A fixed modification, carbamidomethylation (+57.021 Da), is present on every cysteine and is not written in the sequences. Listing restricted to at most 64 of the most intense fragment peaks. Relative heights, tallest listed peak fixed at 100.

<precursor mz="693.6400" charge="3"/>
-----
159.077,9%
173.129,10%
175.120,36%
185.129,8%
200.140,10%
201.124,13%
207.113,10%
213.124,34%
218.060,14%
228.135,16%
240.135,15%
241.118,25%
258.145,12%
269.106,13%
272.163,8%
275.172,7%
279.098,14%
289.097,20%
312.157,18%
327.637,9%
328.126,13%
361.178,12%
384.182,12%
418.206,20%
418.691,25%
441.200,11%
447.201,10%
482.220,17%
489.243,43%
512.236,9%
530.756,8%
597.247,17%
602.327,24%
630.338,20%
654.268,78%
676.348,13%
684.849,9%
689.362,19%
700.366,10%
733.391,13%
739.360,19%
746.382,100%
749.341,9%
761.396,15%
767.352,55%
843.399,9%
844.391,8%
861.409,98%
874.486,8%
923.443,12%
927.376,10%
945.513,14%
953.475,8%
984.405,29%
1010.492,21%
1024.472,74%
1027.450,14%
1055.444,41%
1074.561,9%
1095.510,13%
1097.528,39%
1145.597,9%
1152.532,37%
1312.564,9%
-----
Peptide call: HMGGVDGLCGAYDGSLANER
Estimated confidence: 0.99
Molecular formula: C84H131N27O31S2; Calculated monoisotopic mass: 2077.8946 Da; Precursor mass error: +1.7 ppm; Cleavages seen: 15 of 19; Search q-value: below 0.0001; Source protein: Hemocytin (P98092); Precursor neutral mass: 2077.898 Da; Stretches of unproven order: H1-M2, G3-V5, N18-E19
Peak assignments:
746.382	y7
861.409	y8
654.268	b7
1024.472	y9
767.352	b8
489.243	y4
1055.444	b11
1152.532	y11
175.120	y1
984.405	b10
602.327	y5
289.097	internal-CGA
418.206	y3
689.362	y6
739.360	a8
597.247	b6
482.220	b5
240.135	internal-GSL-H2O
1027.450	a11
218.060	internal-CG
279.098	internal-YD
201.124	internal-SL
1095.510	y10
269.106	b2
258.145	internal-GSL
384.182	b8(2+)
927.376	b9
173.129	internal-SL-CO
327.637	b7(2+)
843.399	y8-H2O
749.341	b8-H2O
1312.564	y12
272.163	internal-SLA
185.129	internal-LA

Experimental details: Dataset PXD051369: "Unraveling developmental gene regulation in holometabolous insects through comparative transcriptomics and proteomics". The sample was obtained from Bombyx mori. Sample conditions: material: whole animal; time: pupa, day 3 post-pupation; stage: pupa. Proteins were proteolysed with trypsin. Spectra were recorded on Orbitrap Exploris 480 using HCD fragmentation.